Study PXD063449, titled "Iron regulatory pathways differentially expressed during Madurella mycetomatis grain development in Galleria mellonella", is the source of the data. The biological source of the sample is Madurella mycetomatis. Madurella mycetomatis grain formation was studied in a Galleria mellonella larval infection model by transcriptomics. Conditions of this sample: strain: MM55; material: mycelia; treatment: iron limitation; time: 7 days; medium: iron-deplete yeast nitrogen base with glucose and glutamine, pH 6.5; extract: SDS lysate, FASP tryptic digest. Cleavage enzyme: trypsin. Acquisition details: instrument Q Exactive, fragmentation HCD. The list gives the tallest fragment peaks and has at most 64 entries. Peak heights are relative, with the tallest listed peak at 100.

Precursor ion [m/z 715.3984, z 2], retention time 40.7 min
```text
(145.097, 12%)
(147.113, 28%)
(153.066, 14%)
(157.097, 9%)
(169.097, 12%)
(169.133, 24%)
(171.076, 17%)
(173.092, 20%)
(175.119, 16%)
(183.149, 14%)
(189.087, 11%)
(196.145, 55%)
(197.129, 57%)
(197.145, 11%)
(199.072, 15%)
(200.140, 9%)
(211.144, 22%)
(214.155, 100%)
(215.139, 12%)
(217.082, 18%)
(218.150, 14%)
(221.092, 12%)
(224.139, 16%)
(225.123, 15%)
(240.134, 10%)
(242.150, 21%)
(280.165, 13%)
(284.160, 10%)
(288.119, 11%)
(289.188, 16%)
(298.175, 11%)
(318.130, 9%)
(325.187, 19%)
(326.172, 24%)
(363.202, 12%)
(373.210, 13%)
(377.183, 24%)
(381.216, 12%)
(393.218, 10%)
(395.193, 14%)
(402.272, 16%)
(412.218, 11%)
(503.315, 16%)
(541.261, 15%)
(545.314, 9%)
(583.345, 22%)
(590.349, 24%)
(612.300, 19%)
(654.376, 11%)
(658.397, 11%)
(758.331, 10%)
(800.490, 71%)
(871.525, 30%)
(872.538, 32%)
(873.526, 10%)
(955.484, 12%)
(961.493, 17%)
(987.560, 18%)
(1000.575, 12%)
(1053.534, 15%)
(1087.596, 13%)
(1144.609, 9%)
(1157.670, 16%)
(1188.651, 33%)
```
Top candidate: QITSEAPLSTLAAK, probability 99%
Modified residues: none | Formula: C62H108N16O22 | Mass error: -0.1 ppm | Matched intensity: 64% | Bonds covered: 11 of 13 | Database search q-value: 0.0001 | Source protein: Omega-hydroxypalmitate O-feruloyl transferase (MMYC01_204046, A0A175VTY6) | Protein positions: 337-350 | Species: Madurella mycetomatis | Neutral mass: 1428.782 Da | Order taken from the database: Q1-I2, P7-L8
Fragment ions: 214.155 [a2], 800.490 [y8], 197.129 [IT-18 internal], 1188.651 [y12], 871.525 [y9], 147.113 [y1], 590.349 [y6], 326.172 [b3-17], 211.144 [PL internal], 583.345 [PLSTLA internal], 242.150 [b2], 325.187 [b3-18], 612.300 [b6-18], 217.082 [SE internal], 171.076 [TS-18 internal], 503.315 [y5], 402.272 [y4], 289.188 [y3], 224.139 [b2-18], 199.072 [SE-18 internal], 541.261 [b5-18], 225.123 [b2-17], 218.150 [y2], 183.149 [PL-28 internal], 1087.596 [y11], 373.210 [STLA internal], 280.165 [PLS-18 internal], 1000.575 [y10], 215.139 [IT internal], 169.097 [AP internal], 288.119 [SEA internal], 412.218 [b4-18], 298.175 [PLS internal], 189.087 [TS internal], 318.130 [TSE internal], 200.140 [y2-18]
Apparently also in the isolation window: TAVGLDTILNQKR/2 at m/z 714.91, with 173.092 [b2], 175.119 [y1], 545.314 [y4], 658.397 [y5], 872.538 [y7], 987.560 [y8], 1157.670 [y10]